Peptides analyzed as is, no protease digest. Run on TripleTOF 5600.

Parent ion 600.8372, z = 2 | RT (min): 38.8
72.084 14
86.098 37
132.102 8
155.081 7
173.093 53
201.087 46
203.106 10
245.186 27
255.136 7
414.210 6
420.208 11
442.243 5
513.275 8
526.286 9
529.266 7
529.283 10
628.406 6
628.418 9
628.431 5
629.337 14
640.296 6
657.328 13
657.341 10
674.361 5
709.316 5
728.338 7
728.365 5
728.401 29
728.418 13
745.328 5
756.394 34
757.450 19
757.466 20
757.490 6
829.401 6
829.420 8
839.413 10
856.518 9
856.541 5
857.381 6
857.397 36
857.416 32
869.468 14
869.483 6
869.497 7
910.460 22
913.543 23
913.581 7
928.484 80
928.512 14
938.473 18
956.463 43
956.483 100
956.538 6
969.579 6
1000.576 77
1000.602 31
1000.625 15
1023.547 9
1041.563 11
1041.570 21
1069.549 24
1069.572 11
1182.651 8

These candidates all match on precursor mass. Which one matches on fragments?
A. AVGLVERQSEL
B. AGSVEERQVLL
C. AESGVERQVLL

C

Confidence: 99%
Assigned peaks: 86.10 [imm. L/I], 132.10 [y1+], 173.09 [a2+], 201.09 [b2+], 245.19 [y2+], 414.21 [ERQ internal], 420.21 [b8-H2O++], 442.24 [GVER internal], 513.28 [VERQ internal], 526.29 [b10-H2O++], 628.42 [y5+], 757.45 [y6+], 829.42 [a8+], 839.41 [b8-H2O+], 856.52 [y7+], 857.42 [b8+], 913.54 [y8+], 928.48 [a9+], 938.47 [b9-H2O+], 956.48 [b9+], 1000.58 [y9+], 1041.57 [a10+], 1069.57 [b10+]